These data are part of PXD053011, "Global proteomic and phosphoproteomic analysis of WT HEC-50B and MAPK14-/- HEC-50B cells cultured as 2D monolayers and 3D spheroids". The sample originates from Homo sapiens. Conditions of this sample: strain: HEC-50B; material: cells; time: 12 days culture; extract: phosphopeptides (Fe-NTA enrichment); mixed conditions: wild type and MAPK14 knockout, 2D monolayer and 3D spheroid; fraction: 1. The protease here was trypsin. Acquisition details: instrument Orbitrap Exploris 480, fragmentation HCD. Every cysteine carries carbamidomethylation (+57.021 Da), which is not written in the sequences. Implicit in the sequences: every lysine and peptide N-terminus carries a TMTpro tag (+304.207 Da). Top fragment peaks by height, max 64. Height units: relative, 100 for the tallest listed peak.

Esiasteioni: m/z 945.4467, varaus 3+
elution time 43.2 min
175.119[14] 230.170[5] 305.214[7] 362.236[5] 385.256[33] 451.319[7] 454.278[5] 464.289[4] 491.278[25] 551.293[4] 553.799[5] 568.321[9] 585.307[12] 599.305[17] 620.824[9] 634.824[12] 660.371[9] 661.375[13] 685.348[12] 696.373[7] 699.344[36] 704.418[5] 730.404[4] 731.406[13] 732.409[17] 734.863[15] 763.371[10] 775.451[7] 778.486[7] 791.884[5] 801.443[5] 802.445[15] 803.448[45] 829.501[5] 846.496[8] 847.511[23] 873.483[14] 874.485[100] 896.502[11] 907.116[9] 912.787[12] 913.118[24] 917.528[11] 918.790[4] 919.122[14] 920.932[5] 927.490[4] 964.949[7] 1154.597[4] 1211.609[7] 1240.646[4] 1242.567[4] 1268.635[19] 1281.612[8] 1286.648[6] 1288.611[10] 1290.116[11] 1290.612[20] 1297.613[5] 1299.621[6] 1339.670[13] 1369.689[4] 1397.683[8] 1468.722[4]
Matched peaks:
175.119 → y1 +R
385.256 → y3 +PI
599.305 → b8++
1268.635 → b9 +A
634.824 → b9++
1397.683 → b10 +E
699.344 → b10++
1468.722 → b11 +A
734.863 → b11++
763.371 → b12++ +G
791.884 → b13++ +G
920.932 → b16++ +GSN
454.278 → y4-H3PO4
568.321 → y5-H3PO4
696.373 → y6-H3PO4
896.502 → y8-H3PO4
1154.597 → y11-H3PO4
1211.609 → y12-H3PO4
1339.670 → y14-H3PO4
1281.612 → b23-H3PO4++
1240.646 → a9
1369.689 → a10
912.787 → precursor-H3PO4+++
305.214 → tag ion
913.118 → precursor-H3PO4+++ M+1
Candidate: RFPSTGSCAEAGGGSNSLQNS(+79.97)PIR (very high)
Formula: C107[13C]7H186N35[15N]2O43PS | Matched intensity: 37% | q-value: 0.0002 | Protein: FERM domain-containing protein 4A (FRMD4A, Q9P2Q2) | Organism: Homo sapiens | Precursor neutral mass: 2833.318 Da